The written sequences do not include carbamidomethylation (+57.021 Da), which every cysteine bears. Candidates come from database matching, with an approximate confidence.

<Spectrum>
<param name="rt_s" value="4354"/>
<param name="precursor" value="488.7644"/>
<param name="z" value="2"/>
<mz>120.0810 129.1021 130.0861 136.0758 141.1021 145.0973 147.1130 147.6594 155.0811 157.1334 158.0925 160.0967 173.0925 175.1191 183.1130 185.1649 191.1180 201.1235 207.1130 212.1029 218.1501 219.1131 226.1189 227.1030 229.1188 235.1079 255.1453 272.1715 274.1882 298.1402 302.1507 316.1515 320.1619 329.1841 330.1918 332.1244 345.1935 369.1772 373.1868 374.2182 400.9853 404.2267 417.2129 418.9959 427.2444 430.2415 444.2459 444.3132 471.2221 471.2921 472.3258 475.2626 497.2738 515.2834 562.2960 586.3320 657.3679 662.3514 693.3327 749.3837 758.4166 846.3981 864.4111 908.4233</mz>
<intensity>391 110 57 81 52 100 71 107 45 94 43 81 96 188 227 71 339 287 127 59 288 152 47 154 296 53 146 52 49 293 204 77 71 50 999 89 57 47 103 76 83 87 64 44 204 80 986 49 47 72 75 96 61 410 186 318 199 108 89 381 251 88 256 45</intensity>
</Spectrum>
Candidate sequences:
  AFTAVGGTPR | 0.99
Mods: none
Molecular formula: C43H69N13O13
Calculated monoisotopic mass: 975.5138 Da
Precursor mass error: +0.5 ppm
Intensity explained: 35%
Cleavages seen: 6 of 9
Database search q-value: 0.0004
Protein match: Glutamate-1-semialdehyde 2,1-aminomutase (hemL, P9WMN9)
Location: 39-48
Neutral mass: 975.514 Da
Stretches of unproven order: A1-F2, V5-G6, G7-T8
Identified fragments:
ion	m/z
immonium F	120.0810
y(1)-NH3	158.0925
y(1)	175.1191
a(2)	191.1180
b(2)	219.1131
y(2)-NH3	255.1453
y(2)	272.1715
b(3)-H2O	302.1507
b(3)	320.1619
y(7)^2+	329.1841
b(4)-H2O	373.1868
y(4)	430.2415
y(9)-H2O^2+	444.2459
y(6)	586.3320
y(7)	657.3679
y(8)	758.4166
Likely interfering peptide: LDSFAPEAK, 2+, precursor 489.25. Ions: y(1) 147.1130, y(2) 218.1501, b(2) 229.1188, b(3) 316.1515, y(5) 515.2834, y(6) 662.3514, y(7) 749.3837, y(8) 864.4111

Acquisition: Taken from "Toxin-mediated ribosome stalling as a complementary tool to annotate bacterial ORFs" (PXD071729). Sample source (organism): Mycobacterium tuberculosis H37Rv. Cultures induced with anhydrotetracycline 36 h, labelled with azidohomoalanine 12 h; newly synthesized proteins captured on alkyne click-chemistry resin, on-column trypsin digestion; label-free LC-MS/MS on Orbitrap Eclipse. Protein cleavage by trypsin. Instrument for these spectra: Orbitrap Eclipse.